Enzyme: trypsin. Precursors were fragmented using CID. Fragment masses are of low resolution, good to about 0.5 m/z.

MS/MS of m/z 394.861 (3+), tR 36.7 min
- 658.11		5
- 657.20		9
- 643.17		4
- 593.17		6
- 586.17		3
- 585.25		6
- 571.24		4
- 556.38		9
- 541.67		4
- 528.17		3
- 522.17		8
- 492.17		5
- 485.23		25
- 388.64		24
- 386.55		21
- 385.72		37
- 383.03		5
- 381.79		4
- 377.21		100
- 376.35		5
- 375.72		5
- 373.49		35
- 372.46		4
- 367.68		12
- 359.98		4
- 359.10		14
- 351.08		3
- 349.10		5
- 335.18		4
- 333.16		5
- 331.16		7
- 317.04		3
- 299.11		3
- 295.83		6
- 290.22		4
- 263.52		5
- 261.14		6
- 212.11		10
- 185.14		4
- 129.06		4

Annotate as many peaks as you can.
y3 +LLK = 373.49; y4 +C[Methylthio] = 522.17; y5 +A = 593.17; y8++ +QDM[Oxidation] = 492.17; y9++ +K = 556.38; b6++ = 331.16; y1-H2O = 129.06

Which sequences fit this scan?
AKQDM[Oxidation]AC[Methylthio]LLK (confident)

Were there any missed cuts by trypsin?
The peptide has 1, after K2.

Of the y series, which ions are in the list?
y3, y4, y5, y8 and y9.

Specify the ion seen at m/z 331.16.
The peak at m/z 331.16 is the ion b6++, which here means the first 6 residues (AKQDMA), charge 2+.